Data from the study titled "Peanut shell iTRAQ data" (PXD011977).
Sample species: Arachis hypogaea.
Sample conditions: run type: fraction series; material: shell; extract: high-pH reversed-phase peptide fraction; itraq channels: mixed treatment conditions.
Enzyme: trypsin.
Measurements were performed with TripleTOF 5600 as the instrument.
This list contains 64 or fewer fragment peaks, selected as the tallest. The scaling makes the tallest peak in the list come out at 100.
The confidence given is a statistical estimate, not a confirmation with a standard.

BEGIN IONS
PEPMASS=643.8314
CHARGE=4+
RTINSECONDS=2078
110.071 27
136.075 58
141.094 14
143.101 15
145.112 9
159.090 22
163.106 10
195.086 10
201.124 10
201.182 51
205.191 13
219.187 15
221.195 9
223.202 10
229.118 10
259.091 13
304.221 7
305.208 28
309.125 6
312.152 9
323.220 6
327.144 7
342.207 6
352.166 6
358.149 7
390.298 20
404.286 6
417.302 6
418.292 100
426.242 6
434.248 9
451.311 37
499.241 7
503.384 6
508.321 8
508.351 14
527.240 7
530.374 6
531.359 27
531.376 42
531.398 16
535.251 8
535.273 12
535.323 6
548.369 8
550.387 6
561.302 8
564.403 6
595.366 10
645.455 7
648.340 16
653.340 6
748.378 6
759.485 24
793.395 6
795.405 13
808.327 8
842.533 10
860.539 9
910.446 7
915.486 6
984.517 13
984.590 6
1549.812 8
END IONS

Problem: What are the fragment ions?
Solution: 451.311 [y1+], 508.351 [y2+], 595.366 [y3+], 984.517 [y8+], 561.302 [y9++], 1549.812 [y14+], 418.292 [b1+], 531.376 [b2+], 759.485 [b4+], 860.539 [b5+], 842.533 [b5-H2O+], 390.298 [a1+], 503.384 [a2+], 195.086 [int(HG)], 201.124 [int(ID-CO)], 229.118 [int(ID)], 309.125 [int(HGGG)], 358.149 [int(GGWG)], 110.071 [immonium H], 136.075 [immonium Y], 159.090 [immonium W], 305.208 [whole tag]

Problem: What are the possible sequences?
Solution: (itraq8)-IIIDTYGGWGAHGGGAFSGK(itraq8)
Confidence in the match: confident

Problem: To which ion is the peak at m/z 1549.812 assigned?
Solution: Ion: y14+. m/z: 1549.812. Corresponds to the last 14 residues (GGWGAHGGGAFSGK), charge 1+.